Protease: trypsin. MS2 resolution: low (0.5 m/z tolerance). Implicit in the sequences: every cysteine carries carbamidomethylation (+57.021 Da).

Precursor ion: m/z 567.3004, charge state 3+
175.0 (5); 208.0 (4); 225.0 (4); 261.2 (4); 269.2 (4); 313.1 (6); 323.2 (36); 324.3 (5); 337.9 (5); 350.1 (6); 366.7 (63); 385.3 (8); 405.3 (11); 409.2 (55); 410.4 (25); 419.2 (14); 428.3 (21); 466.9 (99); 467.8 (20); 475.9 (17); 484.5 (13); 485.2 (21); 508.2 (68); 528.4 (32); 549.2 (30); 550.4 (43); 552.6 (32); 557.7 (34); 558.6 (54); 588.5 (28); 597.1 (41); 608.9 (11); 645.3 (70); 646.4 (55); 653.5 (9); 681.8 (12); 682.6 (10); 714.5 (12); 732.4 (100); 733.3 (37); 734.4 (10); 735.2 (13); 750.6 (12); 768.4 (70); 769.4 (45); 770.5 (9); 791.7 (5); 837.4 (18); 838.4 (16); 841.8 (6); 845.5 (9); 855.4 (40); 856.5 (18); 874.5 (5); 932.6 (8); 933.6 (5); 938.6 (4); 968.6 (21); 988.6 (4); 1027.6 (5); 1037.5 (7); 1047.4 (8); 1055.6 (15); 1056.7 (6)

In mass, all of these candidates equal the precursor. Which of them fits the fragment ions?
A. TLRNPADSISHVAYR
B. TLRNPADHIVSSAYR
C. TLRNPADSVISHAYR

Option A: TLRNPADSISHVAYR.

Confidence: 99%
Fragment assignments: 175.0 y1, 323.2 y5++, 366.7 y6++, 409.2 y3, 419.2 b8-H2O++, 428.3 b8++, 466.9 y8++, 475.9 b9-H2O++, 485.2 b4 or b9++, 508.2 y4, 528.4 b10++, 597.1 b11++, 645.3 y5, 653.5 b6, 681.8 b13++, 732.4 y6, 733.3 y6 isotope, 768.4 b7, 769.4 b7 isotope, 837.4 b8-H2O, 845.5 y7, 855.4 b8, 856.5 b8 isotope, 932.6 y8, 933.6 y8 isotope, 968.6 b9, 1037.5 b10-H2O, 1047.4 y9, 1055.6 b10, 1056.7 b10 isotope